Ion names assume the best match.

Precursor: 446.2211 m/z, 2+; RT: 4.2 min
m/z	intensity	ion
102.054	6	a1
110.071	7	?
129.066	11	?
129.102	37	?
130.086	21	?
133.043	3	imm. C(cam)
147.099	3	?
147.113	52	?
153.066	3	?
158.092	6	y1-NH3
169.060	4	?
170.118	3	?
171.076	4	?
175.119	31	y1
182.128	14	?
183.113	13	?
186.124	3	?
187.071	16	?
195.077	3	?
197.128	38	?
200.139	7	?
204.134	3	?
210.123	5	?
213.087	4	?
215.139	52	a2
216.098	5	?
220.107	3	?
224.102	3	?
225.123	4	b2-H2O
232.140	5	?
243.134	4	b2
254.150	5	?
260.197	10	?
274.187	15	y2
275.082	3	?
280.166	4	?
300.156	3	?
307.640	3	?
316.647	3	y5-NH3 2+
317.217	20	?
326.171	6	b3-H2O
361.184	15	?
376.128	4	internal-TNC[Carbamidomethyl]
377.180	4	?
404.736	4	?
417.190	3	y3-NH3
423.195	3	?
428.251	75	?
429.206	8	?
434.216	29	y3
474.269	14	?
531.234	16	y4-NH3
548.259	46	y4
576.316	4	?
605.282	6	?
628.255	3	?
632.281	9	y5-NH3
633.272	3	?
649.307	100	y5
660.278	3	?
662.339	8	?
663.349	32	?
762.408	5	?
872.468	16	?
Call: EITNC[Carbamidomethyl]VR
Chance of being right: 0.99
Molecular formula: C35H62N12O13S; Share of listed intensity explained: 40%; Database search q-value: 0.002; Measured neutral mass: 890.428 Da; Stretches of unproven order: E1-I2

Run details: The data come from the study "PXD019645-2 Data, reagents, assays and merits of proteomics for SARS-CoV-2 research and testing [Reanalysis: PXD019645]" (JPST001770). Peptides were produced with trypsin as the protease. MS/MS acquired on Orbitrap Fusion Lumos.